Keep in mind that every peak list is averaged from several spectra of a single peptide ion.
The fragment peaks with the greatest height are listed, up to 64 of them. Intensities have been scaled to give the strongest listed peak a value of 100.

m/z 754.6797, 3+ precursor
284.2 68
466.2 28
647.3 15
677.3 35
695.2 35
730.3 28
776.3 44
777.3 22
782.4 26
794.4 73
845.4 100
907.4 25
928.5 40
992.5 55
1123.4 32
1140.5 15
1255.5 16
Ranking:
* M[Oxidation]PGYETVLTDFFWEM[Oxidation]VHK, moderate, 75%
* M[Oxidation]PGYETVLTDFFW[Oxidation]EMVHK, very weak, 10%
The doubt is over which residue is modified.
Protein: Inositol-tetrakisphosphate 1-kinase 1 (ITPK1, Q84Y01)
Organism: Zea mays
Interpreted peaks under the best match:
  284.2 y2
  677.3 b6-H2O
  695.2 b6
  776.3 b7-H2O
  777.3 b7-H2O 13C
  794.4 b7
  845.4 y6
  907.4 b8
  992.5 y7
  1123.4 b10

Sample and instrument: Sample organism: Zea mays. For these spectra the fragmentation method was HCD. Low-resolution MS/MS; allow 0.5 m/z on fragment masses.